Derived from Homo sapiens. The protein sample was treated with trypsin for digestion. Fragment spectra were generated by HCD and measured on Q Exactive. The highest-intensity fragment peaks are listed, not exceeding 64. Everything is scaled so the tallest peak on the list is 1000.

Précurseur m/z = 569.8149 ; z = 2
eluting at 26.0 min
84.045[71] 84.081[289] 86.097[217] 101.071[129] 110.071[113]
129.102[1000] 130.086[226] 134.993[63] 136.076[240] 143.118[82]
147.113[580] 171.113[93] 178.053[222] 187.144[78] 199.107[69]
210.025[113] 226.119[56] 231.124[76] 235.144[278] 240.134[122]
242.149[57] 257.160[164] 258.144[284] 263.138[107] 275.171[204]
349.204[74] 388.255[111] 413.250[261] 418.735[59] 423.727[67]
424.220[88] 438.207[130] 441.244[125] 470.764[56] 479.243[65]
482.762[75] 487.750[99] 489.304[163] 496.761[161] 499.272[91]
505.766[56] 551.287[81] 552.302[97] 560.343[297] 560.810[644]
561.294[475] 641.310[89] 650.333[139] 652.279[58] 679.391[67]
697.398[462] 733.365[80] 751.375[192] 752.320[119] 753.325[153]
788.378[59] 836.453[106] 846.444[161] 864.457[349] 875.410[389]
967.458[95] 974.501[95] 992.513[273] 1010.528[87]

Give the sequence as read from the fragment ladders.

The precursor has m/z 569.8149 and charge 2+, which gives a neutral mass of 1137.615 Da.

y series from the C-terminal end, starting value H2O + H+ (19.018):
y1 147.113: +128.095 = K
y2 275.171: +128.058 = Q
y3 388.255: +113.084 = L/I
y4 489.304: +101.049 = T
y5 560.343: +71.039 = A
y6 697.398: +137.055 = H
Between the last y ion and the whole peptide (MH+): 441.22 = a stretch of undetermined residues

In the b series, reading runs from the N-terminus and begins at a proton (1.007):
b2 199.107: +198.100 = a gap, perhaps P + T
b? 751.375: +552.268 = a stretch of undetermined residues
b? 864.457: +113.082 = L/I
b? 992.513: +128.056 = Q
What is left from the last b ion to MH+ less water: 128.10 = K

From b 199.107, y 697.398 and the neutral mass: 243.12 = a gap, perhaps D + K, or R + S

From these steps alone: [198.100][243.12]HATLQK. L is written for L/I.

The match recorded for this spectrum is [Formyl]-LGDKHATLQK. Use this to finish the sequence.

- [Formyl]-LG: calculated 198.100, observed 198.100
- DK: calculated 243.122, observed 243.12
Its calculated mass is 1137.614 Da, and the precursor gives 1137.615.

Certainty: highly likely
Peak identities:
ion	m/z
y(1)-H2O	129.10
parent-H2O²⁺	560.81
y(1)	147.11
y(6)	697.40
b(8)	864.46
y(5)	560.34
immonium K-NH3	84.08
y(2)-NH3	258.14
b(9)	992.51
y(7)²⁺	413.25
y(1)-NH3	130.09
immonium L/I	86.10
y(2)	275.17
b(7)	751.38
y(2)-H2O	257.16
y(4)	489.30
b(9)²⁺	496.76
b(8)-H2O	846.44
internal-GDKH	438.21
immonium Q	101.07
immonium H	110.07
y(3)	388.26
b(9)-H2O	974.50
a(2)	171.11
y(9)²⁺	499.27
b(4)-H2O	424.22
b(7)-H2O	733.37
y(6)²⁺	349.20
immonium Q-NH3	84.05
b(2)	199.11
b(8)-H2O²⁺	423.73
y(6)-H2O	679.39
internal-LQ	242.15
y(8)²⁺	470.76